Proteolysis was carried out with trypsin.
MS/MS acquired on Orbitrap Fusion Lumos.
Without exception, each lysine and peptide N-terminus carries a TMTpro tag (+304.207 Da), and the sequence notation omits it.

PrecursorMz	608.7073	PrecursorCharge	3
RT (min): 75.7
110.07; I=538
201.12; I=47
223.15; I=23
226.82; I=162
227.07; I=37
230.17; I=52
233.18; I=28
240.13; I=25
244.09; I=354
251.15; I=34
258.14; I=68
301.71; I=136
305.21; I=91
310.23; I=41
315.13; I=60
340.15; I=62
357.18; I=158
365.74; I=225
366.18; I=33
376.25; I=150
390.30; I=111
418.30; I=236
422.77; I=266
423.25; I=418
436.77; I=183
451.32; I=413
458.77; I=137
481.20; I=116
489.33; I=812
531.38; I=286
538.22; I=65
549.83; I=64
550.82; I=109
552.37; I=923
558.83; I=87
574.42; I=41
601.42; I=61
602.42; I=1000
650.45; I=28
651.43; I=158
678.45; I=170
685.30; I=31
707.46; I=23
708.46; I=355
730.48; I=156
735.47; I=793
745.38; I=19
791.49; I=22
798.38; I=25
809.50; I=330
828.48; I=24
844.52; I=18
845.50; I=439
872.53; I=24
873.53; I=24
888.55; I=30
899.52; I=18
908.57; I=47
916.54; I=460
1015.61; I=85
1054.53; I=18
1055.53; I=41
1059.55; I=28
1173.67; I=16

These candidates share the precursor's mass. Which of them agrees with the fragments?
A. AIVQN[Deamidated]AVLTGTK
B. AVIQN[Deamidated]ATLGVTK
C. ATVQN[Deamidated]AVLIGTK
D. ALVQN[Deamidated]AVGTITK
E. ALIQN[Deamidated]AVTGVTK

(E)
Compare the matched b and y ions: 4 for A, 6 for B, 3 for C, 4 for D and 14 for E.

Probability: 99%
Fragment annotation: 602.42: b3; 552.37: y2; 489.33: b2; 916.54: b6; 845.50: b5; 451.32: y1; 708.46: y4; 244.09: int QN[Deamidated]; 809.50: y5; 357.18: int IQN[Deamidated]; 651.43: y3; 730.48: b4; 376.25: b1; 305.21: intact tag; 1015.61: b7; 258.14: int VTG; 315.13: int QN[Deamidated]A; 201.12: int VT; 908.57: y6; 574.42: a3; 888.55: a6; 240.13: int VTG-H2O; 828.48: b5-NH3; 791.49: y5-H2O; 899.52: b6-NH3; 1173.67: b9